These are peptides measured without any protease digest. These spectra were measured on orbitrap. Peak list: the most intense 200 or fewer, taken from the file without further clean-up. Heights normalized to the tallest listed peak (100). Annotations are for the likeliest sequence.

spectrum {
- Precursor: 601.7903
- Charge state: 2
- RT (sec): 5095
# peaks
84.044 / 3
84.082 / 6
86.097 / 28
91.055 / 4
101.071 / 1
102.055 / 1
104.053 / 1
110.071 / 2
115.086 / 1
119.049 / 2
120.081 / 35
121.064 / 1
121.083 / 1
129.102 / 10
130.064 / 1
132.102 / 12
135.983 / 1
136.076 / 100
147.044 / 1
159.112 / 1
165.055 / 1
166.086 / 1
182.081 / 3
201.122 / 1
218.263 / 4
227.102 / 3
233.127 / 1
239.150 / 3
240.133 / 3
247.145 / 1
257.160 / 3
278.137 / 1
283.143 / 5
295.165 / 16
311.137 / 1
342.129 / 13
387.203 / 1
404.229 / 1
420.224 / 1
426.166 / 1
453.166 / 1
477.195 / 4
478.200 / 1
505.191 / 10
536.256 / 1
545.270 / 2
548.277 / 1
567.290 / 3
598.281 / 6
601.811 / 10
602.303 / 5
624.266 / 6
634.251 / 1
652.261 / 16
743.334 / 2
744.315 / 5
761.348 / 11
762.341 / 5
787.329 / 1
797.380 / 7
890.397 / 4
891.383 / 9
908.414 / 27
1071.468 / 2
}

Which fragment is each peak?
m/z 84.044: Imm-E-H2O
m/z 84.082: Imm-K-NH3
m/z 86.097: Imm-L/I
m/z 101.071: Imm-Q
m/z 102.055: Imm-E
m/z 120.081: Imm-F
m/z 121.083: Imm-F M+1
m/z 132.102: y1
m/z 136.076: Imm-Y
m/z 227.102: PE internal
m/z 233.127: b4-H2O++
m/z 239.150: b2-H2O
m/z 240.133: b2-NH3
m/z 257.160: b2
m/z 283.143: YF-CO internal
m/z 295.165: y2
m/z 311.137: YF internal
m/z 342.129: PED internal
m/z 426.166: DYF internal
m/z 505.191: PEDY internal
m/z 598.281: b5
m/z 652.261: PEDYF internal
m/z 743.334: b6-H2O
m/z 744.315: b6-NH3
m/z 761.348: b6
m/z 890.397: b7-H2O
m/z 891.383: b7-NH3
m/z 908.414: b7
m/z 1071.468: b8

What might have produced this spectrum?
1. KQPEDYFYL, confident, 99%

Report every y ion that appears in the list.
y1 and y2.